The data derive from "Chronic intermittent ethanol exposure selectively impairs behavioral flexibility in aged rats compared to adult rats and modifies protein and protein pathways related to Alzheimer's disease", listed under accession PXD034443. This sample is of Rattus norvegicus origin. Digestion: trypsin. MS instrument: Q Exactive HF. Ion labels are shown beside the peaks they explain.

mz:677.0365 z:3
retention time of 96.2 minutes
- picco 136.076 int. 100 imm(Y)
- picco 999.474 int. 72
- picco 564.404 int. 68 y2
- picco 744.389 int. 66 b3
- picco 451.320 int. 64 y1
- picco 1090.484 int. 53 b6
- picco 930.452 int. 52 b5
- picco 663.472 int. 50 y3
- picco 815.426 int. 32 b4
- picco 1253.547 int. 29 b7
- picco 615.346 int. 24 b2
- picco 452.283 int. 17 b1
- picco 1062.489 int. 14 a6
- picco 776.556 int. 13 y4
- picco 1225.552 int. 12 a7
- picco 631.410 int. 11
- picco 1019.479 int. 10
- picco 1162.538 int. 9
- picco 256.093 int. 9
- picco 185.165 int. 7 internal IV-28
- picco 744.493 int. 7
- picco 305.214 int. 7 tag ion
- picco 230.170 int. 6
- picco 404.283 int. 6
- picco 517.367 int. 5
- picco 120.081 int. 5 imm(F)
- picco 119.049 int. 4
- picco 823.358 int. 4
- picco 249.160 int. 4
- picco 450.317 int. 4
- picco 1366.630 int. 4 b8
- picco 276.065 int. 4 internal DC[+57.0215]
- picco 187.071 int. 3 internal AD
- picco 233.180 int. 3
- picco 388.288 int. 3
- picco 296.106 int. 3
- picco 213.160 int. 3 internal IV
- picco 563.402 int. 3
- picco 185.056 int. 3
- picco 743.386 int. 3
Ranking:
1) [+304.2071]-FYEADC[+57.0215]YIVLK[+304.2071]	99%
Mods: a TMTpro tag on the N-terminus, carbamidomethylation on C6 and a TMTpro tag on K11
Precursor error: -0.5 ppm
Explained intensity: 79%
Backbone bonds with an ion: 10 of 10
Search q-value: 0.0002
Precursor neutral mass: 2028.088 Da